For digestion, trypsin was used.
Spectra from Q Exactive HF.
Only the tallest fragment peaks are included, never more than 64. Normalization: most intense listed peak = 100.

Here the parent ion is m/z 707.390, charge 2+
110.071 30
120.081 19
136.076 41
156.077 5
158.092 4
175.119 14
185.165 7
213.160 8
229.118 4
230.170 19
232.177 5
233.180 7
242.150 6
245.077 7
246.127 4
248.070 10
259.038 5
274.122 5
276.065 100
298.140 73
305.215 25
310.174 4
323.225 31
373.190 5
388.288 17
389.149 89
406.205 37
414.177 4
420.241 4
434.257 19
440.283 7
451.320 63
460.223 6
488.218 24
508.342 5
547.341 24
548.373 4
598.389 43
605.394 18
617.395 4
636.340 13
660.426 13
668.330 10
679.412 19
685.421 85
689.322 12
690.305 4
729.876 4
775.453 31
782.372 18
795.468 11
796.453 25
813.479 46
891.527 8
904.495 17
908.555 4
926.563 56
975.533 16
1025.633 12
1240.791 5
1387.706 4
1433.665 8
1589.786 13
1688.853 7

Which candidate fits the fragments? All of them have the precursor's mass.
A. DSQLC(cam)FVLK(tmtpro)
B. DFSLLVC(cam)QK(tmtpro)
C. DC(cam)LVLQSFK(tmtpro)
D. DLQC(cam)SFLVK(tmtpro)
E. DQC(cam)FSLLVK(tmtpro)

C = DC(cam)LVLQSFK(tmtpro).

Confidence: 99%
Ion assignments:
120.081 → imm. F
185.165 → internal LV-CO
213.160 → internal LV
242.150 → internal LQ
246.127 → internal C(cam)L-CO
248.070 → a2
274.122 → internal C(cam)L
276.065 → b2
305.215 → cleaved tag
373.190 → internal C(cam)LV
389.149 → b3
451.320 → y1
460.223 → a4
488.218 → b4
598.389 → y2
685.421 → y3
795.468 → y4-H2O
796.453 → y4-NH3
813.479 → y4
908.555 → y5-H2O
926.563 → y5
1025.633 → y6